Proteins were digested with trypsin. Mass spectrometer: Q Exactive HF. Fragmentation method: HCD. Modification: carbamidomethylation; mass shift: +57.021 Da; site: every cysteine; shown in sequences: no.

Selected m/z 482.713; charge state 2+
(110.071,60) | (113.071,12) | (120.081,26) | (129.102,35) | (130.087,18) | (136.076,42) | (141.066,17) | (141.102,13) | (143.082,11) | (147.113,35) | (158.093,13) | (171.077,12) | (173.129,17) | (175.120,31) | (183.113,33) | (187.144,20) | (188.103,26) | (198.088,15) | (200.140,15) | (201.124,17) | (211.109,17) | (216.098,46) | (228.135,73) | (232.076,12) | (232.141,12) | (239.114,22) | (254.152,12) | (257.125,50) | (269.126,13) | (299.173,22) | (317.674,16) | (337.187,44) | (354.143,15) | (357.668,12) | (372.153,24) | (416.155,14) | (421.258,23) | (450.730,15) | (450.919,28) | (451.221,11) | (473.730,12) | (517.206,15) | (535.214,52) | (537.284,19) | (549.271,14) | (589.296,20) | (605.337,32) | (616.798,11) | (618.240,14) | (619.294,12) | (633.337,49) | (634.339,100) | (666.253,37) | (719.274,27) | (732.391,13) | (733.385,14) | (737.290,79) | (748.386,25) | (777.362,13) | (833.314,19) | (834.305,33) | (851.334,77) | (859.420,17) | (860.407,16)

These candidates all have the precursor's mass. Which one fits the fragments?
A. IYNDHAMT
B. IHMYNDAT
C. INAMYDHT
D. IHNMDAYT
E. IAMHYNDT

Choose C, INAMYDHT. b and y ions matched: 2 for A, 1 for B, 8 for C, 1 for D and 1 for E.

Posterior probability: 99%
Peak identities: 257.13 -> y2, 372.15 -> y3, 535.21 -> y4, 666.25 -> y5, 737.29 -> y6, 851.33 -> y7, 228.14 -> b2, 299.17 -> b3, 239.11 -> y2-H2O, 354.14 -> y3-H2O, 517.21 -> y4-H2O, 719.27 -> y6-H2O, 833.31 -> y7-H2O, 834.31 -> y7-NH3, 211.11 -> b2-NH3, 200.14 -> a2, 416.16 -> YDH internal, 110.07 -> imm(H), 136.08 -> imm(Y)